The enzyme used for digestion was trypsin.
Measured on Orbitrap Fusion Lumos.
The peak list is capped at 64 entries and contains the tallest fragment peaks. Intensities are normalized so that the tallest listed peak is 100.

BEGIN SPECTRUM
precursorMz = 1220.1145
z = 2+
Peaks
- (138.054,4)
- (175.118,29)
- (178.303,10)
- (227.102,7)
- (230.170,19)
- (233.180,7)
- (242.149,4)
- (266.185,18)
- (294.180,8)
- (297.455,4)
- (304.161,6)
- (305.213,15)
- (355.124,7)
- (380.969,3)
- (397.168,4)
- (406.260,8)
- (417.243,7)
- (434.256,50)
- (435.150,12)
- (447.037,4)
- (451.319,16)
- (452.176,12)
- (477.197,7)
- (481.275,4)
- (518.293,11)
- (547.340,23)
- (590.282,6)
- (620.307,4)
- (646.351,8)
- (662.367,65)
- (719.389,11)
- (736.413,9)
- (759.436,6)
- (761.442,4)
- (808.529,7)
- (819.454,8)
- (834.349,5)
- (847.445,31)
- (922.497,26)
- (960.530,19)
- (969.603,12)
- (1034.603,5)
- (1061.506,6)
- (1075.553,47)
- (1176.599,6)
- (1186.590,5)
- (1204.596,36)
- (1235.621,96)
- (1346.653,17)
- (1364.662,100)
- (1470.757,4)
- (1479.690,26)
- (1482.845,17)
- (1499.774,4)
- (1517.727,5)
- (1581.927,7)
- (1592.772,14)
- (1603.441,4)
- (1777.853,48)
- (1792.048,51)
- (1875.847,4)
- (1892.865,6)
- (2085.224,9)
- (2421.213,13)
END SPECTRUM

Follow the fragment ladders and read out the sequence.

Taking the precursor at m/z 1220.1145 with its charge of 2+, we get a neutral mass of 2438.214 Da.

In the y series, reading runs from the C-terminus and begins at water plus a proton (19.018):
y1 175.118: +156.100 = R
y2 304.161: +129.043 = E
y3 417.243: +113.082 = L/I
y4 518.293: +101.050 = T
y5 646.351: +128.058 = Q
y6 759.436: +113.085 = L/I
y7 922.497: +163.061 = Y
y? 1235.621: +313.124 = a stretch that the mass alone does not identify
y? 1364.662: +129.041 = E
y? 1479.690: +115.028 = D
y? 1592.772: +113.082 = L/I
y? 1777.853: +185.081 = possibly A + N, or G + Q
y? 1892.865: +115.012 = D
Last y ion to MH+: 546.36 = a stretch that the mass alone does not identify

b series, reading in from the N-terminus, initial value a proton (1.007):
b1 434.256: +433.249 = E with the terminal +304.21
b2 547.340: +113.084 = L/I
b3 662.367: +115.027 = D
b4 719.389: +57.022 = G
b5 847.445: +128.056 = Q
b6 960.530: +113.085 = L/I
b7 1075.553: +115.023 = D
b8 1204.596: +129.043 = E
b? 1517.727: +313.131 = a stretch that the mass alone does not identify

Combined: (+304.21)-ELDGQLDE{313.131}YLQTLER. These steps give only the mass of each gap. Any L could be I.

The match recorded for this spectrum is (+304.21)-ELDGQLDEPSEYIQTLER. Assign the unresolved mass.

PSE accounts for the 313.131 gap (calc. 313.127).
Peptide mass: 2438.214 Da (calculated).

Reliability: near certain, 99%
What each peak is: {"y1": 175.12, "internal EP": 227.10, "internal QL": 242.15, "y2": 304.16, "intact tag": 305.21, "a1": 406.26, "y3": 417.24, "b1": 434.26, "internal PSEY": 477.20, "y4": 518.29, "b2": 547.34, "internal PSEYI": 590.28, "y5": 646.35, "b3": 662.37, "b4": 719.39, "y6": 759.44, "a5": 819.45, "b5": 847.45, "y7": 922.50, "b6": 960.53, "b7": 1075.55, "a8": 1176.60, "b8-H2O": 1186.59, "b8": 1204.60, "y10": 1235.62, "y11-H2O": 1346.65, "y11": 1364.66, "y12": 1479.69, "b11": 1517.73, "y13": 1592.77, "y15": 1777.85, "y16-NH3": 1875.85, "y16": 1892.87}